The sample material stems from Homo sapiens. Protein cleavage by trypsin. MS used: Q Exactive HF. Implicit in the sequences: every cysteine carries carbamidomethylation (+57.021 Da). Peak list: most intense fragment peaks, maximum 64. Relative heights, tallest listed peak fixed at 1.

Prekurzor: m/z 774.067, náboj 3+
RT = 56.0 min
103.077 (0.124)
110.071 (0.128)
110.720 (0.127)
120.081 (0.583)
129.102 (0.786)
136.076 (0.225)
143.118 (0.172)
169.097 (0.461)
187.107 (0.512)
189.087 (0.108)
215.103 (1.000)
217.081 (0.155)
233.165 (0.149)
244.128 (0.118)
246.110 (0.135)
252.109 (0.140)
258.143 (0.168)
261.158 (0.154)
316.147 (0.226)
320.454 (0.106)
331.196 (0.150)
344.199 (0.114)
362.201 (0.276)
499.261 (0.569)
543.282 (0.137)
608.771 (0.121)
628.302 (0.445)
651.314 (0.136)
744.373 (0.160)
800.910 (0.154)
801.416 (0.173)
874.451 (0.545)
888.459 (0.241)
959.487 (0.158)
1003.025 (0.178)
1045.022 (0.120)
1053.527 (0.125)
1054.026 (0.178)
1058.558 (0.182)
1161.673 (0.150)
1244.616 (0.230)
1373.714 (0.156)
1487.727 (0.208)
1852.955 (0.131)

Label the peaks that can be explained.
362.201 (y3 +NTK) | 499.261 (y4 +H) | 628.302 (y5 +E) | 888.459 (y7 +IF) | 1058.558 (y9 +GL) | 1244.616 (y11 +GE) | 1487.727 (y13 +DK) | 744.373 (y13^2) | 800.910 (y14^2 +L) | 874.451 (y15^2 +F) | 959.487 (y17^2 +GI) | 1003.025 (y18^2 +S) | 1053.527 (y19^2 +T) | 215.103 (b2 +VD) | 316.147 (b3 +T) | 129.102 (y1-H2O) | 344.199 (y3-H2O) | 1045.022 (y19-NH3^2) | 651.314 (b13-H2O^2) | 187.107 (a2) | 189.087 (TS internal) | 217.081 (DT internal) | 233.165 (IF-CO internal) | 244.128 (DK internal) | 252.109 (HN internal) | 258.143 (SGI internal) | 261.158 (IF internal) | 110.071 (H immonium) | 120.081 (F immonium) | 801.416 (y14^2 M+1) | 1054.026 (y19^2 M+1)

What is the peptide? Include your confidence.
{"VDTSGIFLDKGEGLIFEHNTK": "98%"}